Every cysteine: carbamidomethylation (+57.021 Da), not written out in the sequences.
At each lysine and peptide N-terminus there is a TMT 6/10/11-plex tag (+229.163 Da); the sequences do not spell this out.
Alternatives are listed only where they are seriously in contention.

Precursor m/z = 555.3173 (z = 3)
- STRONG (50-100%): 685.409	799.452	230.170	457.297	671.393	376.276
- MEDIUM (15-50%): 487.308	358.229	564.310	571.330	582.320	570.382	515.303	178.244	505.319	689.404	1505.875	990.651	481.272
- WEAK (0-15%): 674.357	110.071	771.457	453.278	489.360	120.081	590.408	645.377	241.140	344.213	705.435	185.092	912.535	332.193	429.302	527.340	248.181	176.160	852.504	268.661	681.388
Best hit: NHTVMFDTLK
Chance of being right: 90%
Elemental formula: C69[13C]8H124N16[15N]2O20S; Precursor mass error: +7.9 ppm; Bonds covered: 9 of 9; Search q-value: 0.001; Protein: Myotubularin-related protein 12 (MTMR12, Q9C0I1); Residues: 200-209; Measured neutral mass: 1662.930 Da; Residues the ladder does not order: none
Peak annotations: {"immonium H": 110.071, "immonium F": 120.081, "cleaved tag": 230.170, "b(2)++": 241.140, "b(4)-H2O++": 332.193, "b(1)": 344.213, "y(1)": 376.276, "a(2)": 453.278, "b(2)": 481.272, "y(2)": 489.360, "b(3)-H2O": 564.310, "b(3)": 582.320, "y(3)": 590.408, "b(4)": 681.388, "y(4)": 705.435, "y(5)": 852.504}

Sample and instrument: Taxon: Homo sapiens. Experimental condition: material: secretome (cell culture supernatant). Protein cleavage by trypsin. Instrument of acquisition: Q Exactive.